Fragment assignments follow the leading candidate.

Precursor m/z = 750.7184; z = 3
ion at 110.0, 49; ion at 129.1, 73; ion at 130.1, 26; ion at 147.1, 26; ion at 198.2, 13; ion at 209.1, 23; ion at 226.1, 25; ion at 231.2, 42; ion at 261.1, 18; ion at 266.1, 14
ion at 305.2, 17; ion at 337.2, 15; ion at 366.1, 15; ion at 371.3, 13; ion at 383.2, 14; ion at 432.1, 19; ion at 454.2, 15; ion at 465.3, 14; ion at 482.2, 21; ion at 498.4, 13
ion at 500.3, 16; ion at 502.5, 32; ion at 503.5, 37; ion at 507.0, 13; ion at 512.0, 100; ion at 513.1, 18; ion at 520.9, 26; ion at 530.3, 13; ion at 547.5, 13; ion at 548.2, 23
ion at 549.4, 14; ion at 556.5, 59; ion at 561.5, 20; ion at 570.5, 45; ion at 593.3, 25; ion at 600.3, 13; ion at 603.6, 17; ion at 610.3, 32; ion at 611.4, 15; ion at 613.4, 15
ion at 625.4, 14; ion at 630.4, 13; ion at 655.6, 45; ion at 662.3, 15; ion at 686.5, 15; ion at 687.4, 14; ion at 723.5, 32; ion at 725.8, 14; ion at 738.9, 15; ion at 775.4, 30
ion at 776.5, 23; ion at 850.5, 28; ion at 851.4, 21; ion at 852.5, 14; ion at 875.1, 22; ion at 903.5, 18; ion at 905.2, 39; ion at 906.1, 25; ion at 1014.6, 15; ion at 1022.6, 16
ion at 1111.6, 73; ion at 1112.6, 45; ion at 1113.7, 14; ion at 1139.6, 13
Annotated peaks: {"147.1": "y1+", "261.1": "y2+", "630.4": "y5+", "1014.6": "y10+", "1111.6": "y11+", "556.5": "y11++", "305.2": "b3+", "548.2": "b5+", "662.3": "b6+", "775.4": "b7+", "903.5": "b8+", "520.9": "b9++", "1139.6": "b10+", "570.5": "b10++", "875.1": "b17++", "129.1": "y1-H2O+", "371.3": "y3-H2O+", "613.4": "y5-NH3+", "1022.6": "b9-H2O+", "561.5": "b10-H2O++", "530.3": "b5-H2O+ or y15+++", "610.3": "b11-H2O++ or b11-NH3++", "110.0": "immonium H", "1112.6": "y11+ iso1"}
Candidates:
- C(cam)GSKDNIKHVPGGGNVQIQNK, probability 99%
Elemental formula: C93H156N32O31S; Precursor mass error: -0.1 ppm; Source protein: Microtubule-associated protein 4 (Map4, P27546); Species: Mus musculus; Measured neutral mass: 2249.133 Da; Order not fixed by the main ion series: C1-S3, K4-D5, G12-V16, I18-Q19

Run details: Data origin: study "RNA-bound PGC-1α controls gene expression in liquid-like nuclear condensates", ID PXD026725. Organism of origin: Mus musculus. The protease here was trypsin. Fragment m/z values are accurate only to about 0.5.